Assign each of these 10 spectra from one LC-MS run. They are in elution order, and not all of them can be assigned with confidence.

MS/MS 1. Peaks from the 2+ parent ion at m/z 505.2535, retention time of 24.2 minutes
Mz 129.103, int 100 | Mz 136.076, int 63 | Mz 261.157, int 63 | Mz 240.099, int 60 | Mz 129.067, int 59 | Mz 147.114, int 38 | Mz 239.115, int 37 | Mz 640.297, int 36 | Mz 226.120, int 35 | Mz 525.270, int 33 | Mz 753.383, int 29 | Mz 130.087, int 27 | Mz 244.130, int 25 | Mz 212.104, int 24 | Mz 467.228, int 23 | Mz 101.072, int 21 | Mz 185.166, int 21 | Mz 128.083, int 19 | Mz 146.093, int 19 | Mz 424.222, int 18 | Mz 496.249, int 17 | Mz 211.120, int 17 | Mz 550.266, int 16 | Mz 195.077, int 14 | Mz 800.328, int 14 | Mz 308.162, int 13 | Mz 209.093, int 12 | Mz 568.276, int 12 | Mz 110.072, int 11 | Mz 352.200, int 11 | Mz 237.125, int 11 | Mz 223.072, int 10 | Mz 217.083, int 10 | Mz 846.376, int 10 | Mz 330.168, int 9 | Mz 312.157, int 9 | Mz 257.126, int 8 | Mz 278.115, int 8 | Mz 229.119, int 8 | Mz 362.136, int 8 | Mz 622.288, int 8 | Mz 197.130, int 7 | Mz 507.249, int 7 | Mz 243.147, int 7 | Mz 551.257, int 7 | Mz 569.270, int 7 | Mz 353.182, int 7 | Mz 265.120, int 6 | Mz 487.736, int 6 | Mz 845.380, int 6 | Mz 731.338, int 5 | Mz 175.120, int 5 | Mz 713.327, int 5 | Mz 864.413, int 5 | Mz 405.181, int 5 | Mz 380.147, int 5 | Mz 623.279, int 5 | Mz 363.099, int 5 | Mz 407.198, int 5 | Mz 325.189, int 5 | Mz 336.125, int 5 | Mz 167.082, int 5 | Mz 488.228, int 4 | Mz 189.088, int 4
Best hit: QQLDTYNK
Reliability: confident, 99%
Fragment ions: y1-H2O+ (129.103), imm Y (136.076), y2+ (261.157), b2-NH3+ (240.099), y1+ (147.114), b2-H2O+ (239.115), y5+ (640.297), y4+ (525.270), y6+ (753.383), y1-NH3+ (130.087), y2-NH3+ (244.130), b4-H2O+ (467.228), a1+ (101.072), y3+ (424.222), precursor-H2O++ (496.249), b5-H2O+ (568.276), b3-H2O+ (352.200), int TY-CO (237.125), int DT (217.083), b7-NH3+ (846.376), int LDT (330.168), int LDT-H2O (312.157), b2+ (257.126), int YN (278.115), int LD (229.119), int DTY-H2O (362.136), y5-H2O+ (622.288), y2-H2O+ (243.147), b3-NH3+ (353.182), int TY (265.120), b7-H2O+ (845.380), b6-H2O+ (731.338), y7-NH3+ (864.413), int DTY (380.147), y3-NH3+ (407.198), int DT-CO (189.088)

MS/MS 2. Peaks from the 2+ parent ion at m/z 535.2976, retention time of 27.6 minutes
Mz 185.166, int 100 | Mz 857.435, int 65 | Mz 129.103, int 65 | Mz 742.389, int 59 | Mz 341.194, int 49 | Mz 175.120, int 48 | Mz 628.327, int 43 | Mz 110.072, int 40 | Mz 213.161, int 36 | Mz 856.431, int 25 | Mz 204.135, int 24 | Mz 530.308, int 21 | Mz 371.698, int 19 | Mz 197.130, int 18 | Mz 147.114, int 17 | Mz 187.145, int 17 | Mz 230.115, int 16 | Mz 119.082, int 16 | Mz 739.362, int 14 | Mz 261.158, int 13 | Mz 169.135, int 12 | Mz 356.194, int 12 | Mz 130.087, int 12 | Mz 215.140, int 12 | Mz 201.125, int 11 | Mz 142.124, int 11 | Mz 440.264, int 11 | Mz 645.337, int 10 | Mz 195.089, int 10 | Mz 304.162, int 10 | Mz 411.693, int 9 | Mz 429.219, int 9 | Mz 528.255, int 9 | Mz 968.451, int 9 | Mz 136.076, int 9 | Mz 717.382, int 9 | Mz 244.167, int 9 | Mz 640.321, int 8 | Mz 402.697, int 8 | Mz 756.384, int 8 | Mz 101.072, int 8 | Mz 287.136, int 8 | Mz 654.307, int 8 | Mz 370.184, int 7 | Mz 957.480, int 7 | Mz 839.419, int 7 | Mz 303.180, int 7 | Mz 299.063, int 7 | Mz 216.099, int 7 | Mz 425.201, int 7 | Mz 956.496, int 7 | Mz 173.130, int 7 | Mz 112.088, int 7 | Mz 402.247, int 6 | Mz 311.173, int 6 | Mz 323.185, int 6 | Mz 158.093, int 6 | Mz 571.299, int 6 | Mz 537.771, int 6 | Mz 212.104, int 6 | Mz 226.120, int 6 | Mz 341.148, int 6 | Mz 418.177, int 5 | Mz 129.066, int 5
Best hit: LVTQGMVHGK
Reliability: confident, 99%
Fragment ions: a2+ (185.166), y8+ (857.435), y1-H2O+ (129.103), y3+ (341.194), y6+ (628.327), imm H (110.072), b2+ (213.161), y2+ (204.135), y1+ (147.114), int TQ (230.115), y7-NH3+ (739.362), y1-NH3+ (130.087), int VT (201.125), y4+ (440.264), int HG (195.089), y8++ (429.219), y7+ (756.384), imm Q (101.072), int TQG (287.136), y7-NH3++ (370.184), y8-H2O+ (839.419), int GMVH (425.201), y9+ (956.496), int VT-CO (173.130), y3-H2O+ (323.185), y5+ (571.299), int TQ-H2O (212.104), int TQGM (418.177)
Probably co-isolated: LTNPDQVQR, charge 2, m/z 535.79; its peaks: y1+ (175.120), b2+ (215.140), y2+ (303.180), y3+ (402.247), y4+ (530.308), y5+ (645.337), y6+ (742.389), y7+ (856.431), y8+ (957.480)

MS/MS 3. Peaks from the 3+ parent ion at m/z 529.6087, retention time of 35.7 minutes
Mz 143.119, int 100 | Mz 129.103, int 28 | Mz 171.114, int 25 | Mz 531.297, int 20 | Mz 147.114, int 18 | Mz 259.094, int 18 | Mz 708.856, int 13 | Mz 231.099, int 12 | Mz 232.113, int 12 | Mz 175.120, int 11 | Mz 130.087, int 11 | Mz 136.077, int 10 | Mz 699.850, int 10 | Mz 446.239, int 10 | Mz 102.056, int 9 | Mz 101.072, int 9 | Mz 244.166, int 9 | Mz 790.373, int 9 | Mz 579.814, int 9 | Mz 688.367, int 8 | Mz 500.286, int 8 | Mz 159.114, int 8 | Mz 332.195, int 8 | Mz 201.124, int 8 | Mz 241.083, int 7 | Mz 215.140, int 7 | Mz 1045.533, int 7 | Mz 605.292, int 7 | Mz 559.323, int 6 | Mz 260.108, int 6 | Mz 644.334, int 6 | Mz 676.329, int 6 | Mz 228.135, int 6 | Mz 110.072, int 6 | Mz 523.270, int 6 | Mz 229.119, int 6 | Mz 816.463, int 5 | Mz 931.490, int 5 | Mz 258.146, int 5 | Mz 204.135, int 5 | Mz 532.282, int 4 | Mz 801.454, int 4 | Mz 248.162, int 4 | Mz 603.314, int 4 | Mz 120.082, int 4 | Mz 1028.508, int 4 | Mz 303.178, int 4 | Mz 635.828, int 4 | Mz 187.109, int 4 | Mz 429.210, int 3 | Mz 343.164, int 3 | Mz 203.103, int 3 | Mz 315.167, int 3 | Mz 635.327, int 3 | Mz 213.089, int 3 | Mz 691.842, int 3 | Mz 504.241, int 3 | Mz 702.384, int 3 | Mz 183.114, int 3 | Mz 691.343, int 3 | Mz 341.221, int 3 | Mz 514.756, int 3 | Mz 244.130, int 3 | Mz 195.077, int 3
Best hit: AVEELNDKEINGQK
Reliability: confident, 99%
Fragment ions: a2+ (143.119), y1-H2O+ (129.103), b2+ (171.114), y1+ (147.114), int EE (259.094), y12++ (708.856), int EE-CO (231.099), y1-NH3+ (130.087), y12-H2O++ (699.850), y4+ (446.239), imm E (102.056), imm Q (101.072), y10++ (579.814), y6+ (688.367), y3+ (332.195), int VE-CO (201.124), int EE-H2O (241.083), y9+ (1045.533), y5+ (559.323), y11++ (644.334), int LN (228.135), y9++ (523.270), int VE (229.119), y7+ (816.463), y8+ (931.490), y2-NH3+ (258.146), y11-H2O++ M+1 (635.828), y4-NH3+ (429.210), int LND (343.164), y3-NH3+ (315.167), y11-H2O++ (635.327), b9++ (514.756), int DK (244.130)

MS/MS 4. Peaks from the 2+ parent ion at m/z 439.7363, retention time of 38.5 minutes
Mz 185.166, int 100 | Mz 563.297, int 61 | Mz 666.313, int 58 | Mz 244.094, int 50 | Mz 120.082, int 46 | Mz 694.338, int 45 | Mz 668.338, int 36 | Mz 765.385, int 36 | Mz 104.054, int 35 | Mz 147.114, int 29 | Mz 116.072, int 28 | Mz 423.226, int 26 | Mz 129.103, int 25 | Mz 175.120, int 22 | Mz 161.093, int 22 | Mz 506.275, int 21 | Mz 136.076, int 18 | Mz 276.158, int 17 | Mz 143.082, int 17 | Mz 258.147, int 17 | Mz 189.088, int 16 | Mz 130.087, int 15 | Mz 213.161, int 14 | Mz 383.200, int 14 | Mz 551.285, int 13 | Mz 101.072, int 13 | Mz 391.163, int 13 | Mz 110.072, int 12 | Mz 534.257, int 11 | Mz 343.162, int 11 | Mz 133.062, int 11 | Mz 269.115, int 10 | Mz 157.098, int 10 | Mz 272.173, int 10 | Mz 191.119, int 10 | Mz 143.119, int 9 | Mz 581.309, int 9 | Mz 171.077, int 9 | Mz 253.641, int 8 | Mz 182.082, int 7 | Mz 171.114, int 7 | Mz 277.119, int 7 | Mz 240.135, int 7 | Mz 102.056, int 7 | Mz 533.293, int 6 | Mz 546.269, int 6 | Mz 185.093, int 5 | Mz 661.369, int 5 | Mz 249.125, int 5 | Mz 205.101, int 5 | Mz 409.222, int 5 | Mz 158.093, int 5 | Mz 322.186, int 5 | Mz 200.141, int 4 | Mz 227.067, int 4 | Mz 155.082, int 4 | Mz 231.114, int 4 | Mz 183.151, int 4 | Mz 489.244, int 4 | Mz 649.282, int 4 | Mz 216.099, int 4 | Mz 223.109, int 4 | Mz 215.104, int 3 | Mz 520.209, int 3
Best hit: LVDQFEK
Reliability: confident, 99%
Fragment ions: a2+ (185.166), y5+ (666.313), imm F (120.082), y6+ (765.385), y1+ (147.114), y3+ (423.226), y1-H2O+ (129.103), y2+ (276.158), y2-H2O+ (258.147), y1-NH3+ (130.087), b2+ (213.161), y4+ (551.285), imm Q (101.072), int DQF (391.163), y4-NH3+ (534.257), int VDQ (343.162), imm E (102.056), y5-NH3+ (649.282), int DQFE (520.209)

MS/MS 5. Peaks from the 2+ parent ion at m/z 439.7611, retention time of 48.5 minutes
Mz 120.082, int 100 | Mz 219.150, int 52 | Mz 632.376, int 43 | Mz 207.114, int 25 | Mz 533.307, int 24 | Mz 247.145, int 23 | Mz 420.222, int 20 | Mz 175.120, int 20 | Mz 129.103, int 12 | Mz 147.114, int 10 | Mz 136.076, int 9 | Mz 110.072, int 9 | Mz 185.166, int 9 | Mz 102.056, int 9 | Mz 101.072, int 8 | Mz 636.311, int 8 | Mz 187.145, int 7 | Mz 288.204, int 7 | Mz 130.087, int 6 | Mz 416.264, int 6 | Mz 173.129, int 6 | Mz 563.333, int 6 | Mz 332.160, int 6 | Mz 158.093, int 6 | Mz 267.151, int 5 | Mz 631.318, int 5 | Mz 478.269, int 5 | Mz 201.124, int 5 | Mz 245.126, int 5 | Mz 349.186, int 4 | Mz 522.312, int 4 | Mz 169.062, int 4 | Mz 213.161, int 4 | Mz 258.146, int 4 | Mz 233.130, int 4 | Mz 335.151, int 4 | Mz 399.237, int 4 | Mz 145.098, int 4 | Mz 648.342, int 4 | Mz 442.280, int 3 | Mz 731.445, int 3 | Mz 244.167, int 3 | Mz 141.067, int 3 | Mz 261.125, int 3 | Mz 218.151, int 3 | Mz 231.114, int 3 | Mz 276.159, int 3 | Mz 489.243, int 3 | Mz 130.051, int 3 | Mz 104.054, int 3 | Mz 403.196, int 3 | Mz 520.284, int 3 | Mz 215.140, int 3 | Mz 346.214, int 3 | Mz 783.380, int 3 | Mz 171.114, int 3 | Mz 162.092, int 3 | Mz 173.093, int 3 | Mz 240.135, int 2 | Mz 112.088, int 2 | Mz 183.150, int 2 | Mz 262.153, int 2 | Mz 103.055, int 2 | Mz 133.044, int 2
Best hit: FVVIASSR
Reliability: confident, 99%
Fragment ions: imm F (120.082), a2+ (219.150), y6+ (632.376), y5+ (533.307), b2+ (247.145), y4+ (420.222), y1+ (175.120), int VI-CO (185.166), y3-NH3+ (332.160), y1-NH3+ (158.093), y2-NH3+ (245.126), y3+ (349.186), int VI (213.161), y7+ (731.445), y4-NH3+ (403.196), b3+ (346.214), imm R-NH3 (112.088), y2+ (262.153)

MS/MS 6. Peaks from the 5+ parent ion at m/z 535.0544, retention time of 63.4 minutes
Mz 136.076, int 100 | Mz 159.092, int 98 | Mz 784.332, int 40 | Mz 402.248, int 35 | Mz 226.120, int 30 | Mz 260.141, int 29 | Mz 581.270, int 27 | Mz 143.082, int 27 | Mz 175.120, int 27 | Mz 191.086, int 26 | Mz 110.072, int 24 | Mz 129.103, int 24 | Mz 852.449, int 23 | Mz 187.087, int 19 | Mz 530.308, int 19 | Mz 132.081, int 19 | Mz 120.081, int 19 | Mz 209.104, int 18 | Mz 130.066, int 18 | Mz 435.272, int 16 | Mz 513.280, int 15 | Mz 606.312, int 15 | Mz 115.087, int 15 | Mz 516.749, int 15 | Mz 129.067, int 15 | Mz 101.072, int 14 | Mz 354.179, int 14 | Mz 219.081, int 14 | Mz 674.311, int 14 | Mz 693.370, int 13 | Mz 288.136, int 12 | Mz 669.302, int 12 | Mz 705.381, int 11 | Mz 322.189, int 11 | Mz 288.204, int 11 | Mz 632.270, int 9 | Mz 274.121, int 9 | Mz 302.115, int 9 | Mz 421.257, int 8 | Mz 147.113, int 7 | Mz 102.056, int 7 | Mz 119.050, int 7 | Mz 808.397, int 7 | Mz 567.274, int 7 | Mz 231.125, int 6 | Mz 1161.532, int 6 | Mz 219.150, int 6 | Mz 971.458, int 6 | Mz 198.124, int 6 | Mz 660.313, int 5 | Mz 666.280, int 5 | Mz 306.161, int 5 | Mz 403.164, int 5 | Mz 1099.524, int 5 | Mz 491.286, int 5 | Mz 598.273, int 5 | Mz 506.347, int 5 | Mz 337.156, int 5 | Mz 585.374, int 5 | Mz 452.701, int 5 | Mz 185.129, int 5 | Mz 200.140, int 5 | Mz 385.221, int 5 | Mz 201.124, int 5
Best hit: KHQAHLSDDEWPQQYDYQNIR
Reliability: confident, 99%
Fragment ions: imm Y (136.076), imm W (159.092), y3+ (402.248), int PQ (226.120), b10++ (581.270), y1+ (175.120), imm H (110.072), y4+ (530.308), int AH (209.104), y4-NH3+ (513.280), b9++ (516.749), imm Q (101.072), int PQQ (354.179), b11++ (674.311), y5+ (693.370), int AHL (322.189), y2+ (288.204), int PQQYD (632.270), imm E (102.056), y6+ (808.397), b10+ (1161.532), y7+ (971.458), int PQ-CO (198.124), y8+ (1099.524), y3-NH3+ (385.221), int LS (201.124)
Probably co-isolated: SMFVDSGSLK, charge 2, m/z 535.77; its peaks: y1+ (147.113), b2+ (219.081), y5+ (491.286), y6+ (606.312), y7+ (705.381), y8+ (852.449)

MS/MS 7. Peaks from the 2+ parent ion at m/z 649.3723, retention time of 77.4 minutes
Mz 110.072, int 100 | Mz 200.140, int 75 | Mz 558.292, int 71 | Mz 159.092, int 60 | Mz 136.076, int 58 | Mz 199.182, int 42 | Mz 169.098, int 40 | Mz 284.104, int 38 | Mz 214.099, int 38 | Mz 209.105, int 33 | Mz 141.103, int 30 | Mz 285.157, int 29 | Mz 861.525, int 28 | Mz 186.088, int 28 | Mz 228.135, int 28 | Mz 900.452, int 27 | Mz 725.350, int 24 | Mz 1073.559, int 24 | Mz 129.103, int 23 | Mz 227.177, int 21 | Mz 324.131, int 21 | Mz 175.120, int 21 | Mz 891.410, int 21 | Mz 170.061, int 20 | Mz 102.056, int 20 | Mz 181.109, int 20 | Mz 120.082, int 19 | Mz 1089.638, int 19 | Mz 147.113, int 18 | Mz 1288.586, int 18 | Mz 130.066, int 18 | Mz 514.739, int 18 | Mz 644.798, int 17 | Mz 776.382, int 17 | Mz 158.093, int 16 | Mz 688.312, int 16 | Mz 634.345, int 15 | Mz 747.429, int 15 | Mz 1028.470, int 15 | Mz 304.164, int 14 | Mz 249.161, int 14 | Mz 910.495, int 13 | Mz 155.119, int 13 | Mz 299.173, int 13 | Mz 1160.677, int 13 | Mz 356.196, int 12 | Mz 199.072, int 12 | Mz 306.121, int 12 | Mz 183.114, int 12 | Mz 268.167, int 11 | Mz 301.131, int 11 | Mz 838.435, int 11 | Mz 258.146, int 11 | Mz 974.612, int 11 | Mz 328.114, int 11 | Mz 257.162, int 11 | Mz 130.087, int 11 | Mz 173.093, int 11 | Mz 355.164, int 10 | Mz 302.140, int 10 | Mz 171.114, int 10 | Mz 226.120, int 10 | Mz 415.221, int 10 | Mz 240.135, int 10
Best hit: HADLPIIYTVR
Reliability: leaning, 75%
Fragment ions: imm H (110.072), imm Y (136.076), b2+ (209.105), y7+ (861.525), b3+ (324.131), y1+ (175.120), a2+ (181.109), y9+ (1089.638), y1-NH3+ (158.093), y10+ (1160.677), b3-H2O+ (306.121), y8+ (974.612), y2-NH3+ (257.162)
Probably co-isolated: WNPAVSPYHDLTEEER, charge 3, m/z 648.31; its peaks: b2+ (301.131), y2+ (304.164), y6+ (776.382), y7+ (891.410), y8+ (1028.470), y10+ (1288.586)

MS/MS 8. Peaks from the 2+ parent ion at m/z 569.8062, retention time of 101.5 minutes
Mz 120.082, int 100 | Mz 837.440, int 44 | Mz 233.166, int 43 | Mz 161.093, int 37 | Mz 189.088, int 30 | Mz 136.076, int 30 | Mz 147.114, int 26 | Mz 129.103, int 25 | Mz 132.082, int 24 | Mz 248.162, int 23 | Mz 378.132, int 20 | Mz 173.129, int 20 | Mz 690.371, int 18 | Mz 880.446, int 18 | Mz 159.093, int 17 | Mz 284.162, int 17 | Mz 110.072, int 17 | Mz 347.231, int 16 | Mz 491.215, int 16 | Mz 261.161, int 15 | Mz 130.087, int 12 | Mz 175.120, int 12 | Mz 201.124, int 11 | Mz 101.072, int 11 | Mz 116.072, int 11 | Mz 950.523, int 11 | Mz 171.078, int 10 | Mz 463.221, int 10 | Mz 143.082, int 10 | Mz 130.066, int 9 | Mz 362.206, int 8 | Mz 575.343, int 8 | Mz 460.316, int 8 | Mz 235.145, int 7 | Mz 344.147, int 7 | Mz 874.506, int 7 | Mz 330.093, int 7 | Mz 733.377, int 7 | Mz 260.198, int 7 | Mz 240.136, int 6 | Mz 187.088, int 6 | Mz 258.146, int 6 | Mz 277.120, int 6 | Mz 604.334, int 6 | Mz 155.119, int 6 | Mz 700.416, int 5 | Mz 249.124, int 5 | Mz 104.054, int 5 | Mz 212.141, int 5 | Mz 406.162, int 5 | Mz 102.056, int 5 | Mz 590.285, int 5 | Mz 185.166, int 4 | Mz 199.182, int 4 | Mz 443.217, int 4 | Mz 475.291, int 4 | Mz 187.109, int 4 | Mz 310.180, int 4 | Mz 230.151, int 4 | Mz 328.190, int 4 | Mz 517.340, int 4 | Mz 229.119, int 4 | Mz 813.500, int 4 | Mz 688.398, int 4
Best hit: TSIFDDIVTK
Reliability: confident, 99%
Fragment ions: imm F (120.082), y7+ (837.440), int IF-CO (233.166), a2+ (161.093), b2+ (189.088), y1+ (147.114), y1-H2O+ (129.103), y2+ (248.162), int FDD (378.132), int SI-CO (173.129), y6+ (690.371), b3-H2O+ (284.162), y3+ (347.231), int IFDD (491.215), int IF (261.161), y1-NH3+ (130.087), int SI (201.124), y8+ (950.523), b2-H2O+ (171.078), int SIFD (463.221), y5+ (575.343), y4+ (460.316), int DDI (344.147), int DDIV (443.217), y2-H2O+ (230.151), int DIV (328.190), int DI (229.119)

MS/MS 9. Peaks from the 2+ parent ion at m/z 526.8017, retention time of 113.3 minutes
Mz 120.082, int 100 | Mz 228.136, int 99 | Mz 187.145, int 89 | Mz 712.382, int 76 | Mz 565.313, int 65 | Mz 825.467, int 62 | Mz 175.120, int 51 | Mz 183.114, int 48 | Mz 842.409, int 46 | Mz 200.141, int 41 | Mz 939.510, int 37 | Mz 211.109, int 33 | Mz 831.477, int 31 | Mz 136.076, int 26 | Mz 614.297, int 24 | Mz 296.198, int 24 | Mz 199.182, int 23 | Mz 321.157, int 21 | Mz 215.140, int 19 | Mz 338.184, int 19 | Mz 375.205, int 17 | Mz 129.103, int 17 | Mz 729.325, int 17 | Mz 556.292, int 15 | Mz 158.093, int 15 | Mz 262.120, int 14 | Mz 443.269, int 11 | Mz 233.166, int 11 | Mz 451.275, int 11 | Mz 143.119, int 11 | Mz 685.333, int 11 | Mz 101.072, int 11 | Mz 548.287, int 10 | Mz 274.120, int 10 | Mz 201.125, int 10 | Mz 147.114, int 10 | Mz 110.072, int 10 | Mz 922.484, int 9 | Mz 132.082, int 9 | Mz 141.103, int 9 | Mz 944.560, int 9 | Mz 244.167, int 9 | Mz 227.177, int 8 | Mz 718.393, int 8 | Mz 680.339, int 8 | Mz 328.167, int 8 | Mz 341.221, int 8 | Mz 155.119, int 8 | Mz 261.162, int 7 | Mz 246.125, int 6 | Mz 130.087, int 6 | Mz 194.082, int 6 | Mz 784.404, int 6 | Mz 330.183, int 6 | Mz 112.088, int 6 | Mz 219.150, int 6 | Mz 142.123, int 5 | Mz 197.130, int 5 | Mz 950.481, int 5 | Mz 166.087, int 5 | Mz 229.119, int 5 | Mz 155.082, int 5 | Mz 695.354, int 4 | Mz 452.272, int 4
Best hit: LNLFNIYR
Reliability: confident, 99%
Fragment ions: imm F (120.082), b2+ (228.136), y5+ (712.382), y4+ (565.313), y6+ (825.467), y1+ (175.120), a2+ (200.141), y7+ (939.510), b2-NH3+ (211.109), imm Y (136.076), y2-NH3+ (321.157), y2+ (338.184), int NLF (375.205), y1-NH3+ (158.093), int FN (262.120), int LF-CO (233.166), y4-NH3+ (548.287), y7-NH3+ (922.484), b3+ (341.221), int LF (261.162), imm R-NH3 (112.088), y5-NH3+ (695.354)

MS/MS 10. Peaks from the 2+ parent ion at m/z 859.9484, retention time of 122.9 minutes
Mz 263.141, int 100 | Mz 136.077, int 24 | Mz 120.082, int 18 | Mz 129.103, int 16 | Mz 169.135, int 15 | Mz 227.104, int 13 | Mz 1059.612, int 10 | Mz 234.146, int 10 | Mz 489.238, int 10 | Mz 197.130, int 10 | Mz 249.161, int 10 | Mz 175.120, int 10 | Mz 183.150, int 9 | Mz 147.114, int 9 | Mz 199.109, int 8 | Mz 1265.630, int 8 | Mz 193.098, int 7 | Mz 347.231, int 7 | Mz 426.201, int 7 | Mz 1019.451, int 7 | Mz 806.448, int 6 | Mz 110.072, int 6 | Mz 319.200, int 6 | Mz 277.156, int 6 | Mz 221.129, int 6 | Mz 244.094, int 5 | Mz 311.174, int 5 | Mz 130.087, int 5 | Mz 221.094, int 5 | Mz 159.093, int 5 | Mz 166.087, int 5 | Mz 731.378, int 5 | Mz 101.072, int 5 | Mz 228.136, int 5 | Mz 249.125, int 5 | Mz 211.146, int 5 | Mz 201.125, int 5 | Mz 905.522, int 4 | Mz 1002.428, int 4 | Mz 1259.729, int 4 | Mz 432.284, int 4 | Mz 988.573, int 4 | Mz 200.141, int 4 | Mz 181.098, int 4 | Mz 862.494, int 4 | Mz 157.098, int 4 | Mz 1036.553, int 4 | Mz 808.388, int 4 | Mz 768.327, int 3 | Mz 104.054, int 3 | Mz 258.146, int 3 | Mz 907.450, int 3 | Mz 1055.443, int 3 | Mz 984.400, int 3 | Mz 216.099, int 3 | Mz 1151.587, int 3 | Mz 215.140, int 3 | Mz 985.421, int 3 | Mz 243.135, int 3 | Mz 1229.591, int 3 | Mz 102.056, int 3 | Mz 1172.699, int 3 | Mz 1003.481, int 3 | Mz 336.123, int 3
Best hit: VGTPVNDMVTNMILSK
Reliability: confident, 99%
Fragment ions: a2+ (129.103), y2+ (234.146), y1+ (147.114), y11+ (1265.630), y3+ (347.231), y7+ (806.448), y1-NH3+ (130.087), y13++ (731.378), y8+ (905.522), b2+ (157.098), y9+ (1036.553), imm M (104.054), b3+ (258.146), y10+ (1151.587)

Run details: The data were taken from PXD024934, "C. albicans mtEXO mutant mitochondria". Species of origin: Candida albicans. Sample details: material: isolated mitochondria; extract: FASP trypsin digest. Cleavage enzyme: trypsin. These are HCD spectra acquired on LTQ Orbitrap Elite.